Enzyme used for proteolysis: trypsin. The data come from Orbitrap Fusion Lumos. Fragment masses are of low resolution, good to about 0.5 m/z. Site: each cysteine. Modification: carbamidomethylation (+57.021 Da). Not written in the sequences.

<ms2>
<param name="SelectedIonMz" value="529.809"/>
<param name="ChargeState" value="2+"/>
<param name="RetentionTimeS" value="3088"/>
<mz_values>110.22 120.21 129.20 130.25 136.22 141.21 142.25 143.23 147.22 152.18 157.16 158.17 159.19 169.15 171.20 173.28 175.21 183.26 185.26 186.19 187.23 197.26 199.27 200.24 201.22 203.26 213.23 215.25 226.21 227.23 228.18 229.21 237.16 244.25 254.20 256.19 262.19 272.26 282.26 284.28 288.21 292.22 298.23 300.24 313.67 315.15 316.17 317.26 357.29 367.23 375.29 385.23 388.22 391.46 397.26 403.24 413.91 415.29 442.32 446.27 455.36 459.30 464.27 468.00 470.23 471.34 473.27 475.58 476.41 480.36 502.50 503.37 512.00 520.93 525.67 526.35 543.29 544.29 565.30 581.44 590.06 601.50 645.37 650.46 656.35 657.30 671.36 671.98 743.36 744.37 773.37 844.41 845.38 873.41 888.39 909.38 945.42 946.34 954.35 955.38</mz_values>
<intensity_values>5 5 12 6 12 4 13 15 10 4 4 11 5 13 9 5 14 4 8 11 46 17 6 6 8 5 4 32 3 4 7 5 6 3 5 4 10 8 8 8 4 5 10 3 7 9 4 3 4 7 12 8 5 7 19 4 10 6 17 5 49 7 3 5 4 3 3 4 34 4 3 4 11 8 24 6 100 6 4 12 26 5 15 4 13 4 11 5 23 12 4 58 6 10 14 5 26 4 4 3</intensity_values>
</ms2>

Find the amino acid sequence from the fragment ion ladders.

The uncharged mass of the precursor at m/z 529.809 (2+) is 1057.603 Da.

y series, read from the C-terminus, beginning at water plus a proton (19.018):
y2 262.19: +243.17 = tentatively D + K/Q, or E + N, or G + W, or R + S, order unknown
y4 446.27: +184.08 = tentatively A + L/I, or P + S, order unknown
y5 543.29: +97.02 = P
y6 656.35: +113.06 = L/I
y7 743.36: +87.01 = S
y8 844.41: +101.05 = T
y9 945.42: +101.01 = T
Going from the last y ion to the whole peptide (MH+): 113.19 = L/I

b series from the N-terminal end, starting value H+ (1.007):
b2 215.25: +214.24 = tentatively D + V, or L/I + T, order unknown
b3 316.17: +100.92 = T
b4 403.24: +87.07 = S

Partial sequence: LTTSLP{184.08}{243.17}. Each L may be isoleucine.

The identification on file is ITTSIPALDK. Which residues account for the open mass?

Gap 184.08 -> AL (184.121)
Gap 243.17 -> DK (243.122)
Peptide mass: 1057.602 Da (calculated).

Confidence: firm, 99%
What each peak is:
187.23	a2
215.25	b2
262.19	y2
288.21	a3
316.17	b3
375.29	y3 or a4
385.23	b4-H2O
403.24	b4
446.27	y4
543.29	y5
544.29	y5 13C
656.35	y6
657.30	y6 13C
743.36	y7
744.37	y7 13C
844.41	y8
845.38	y8 13C
945.42	y9
946.34	y9 13C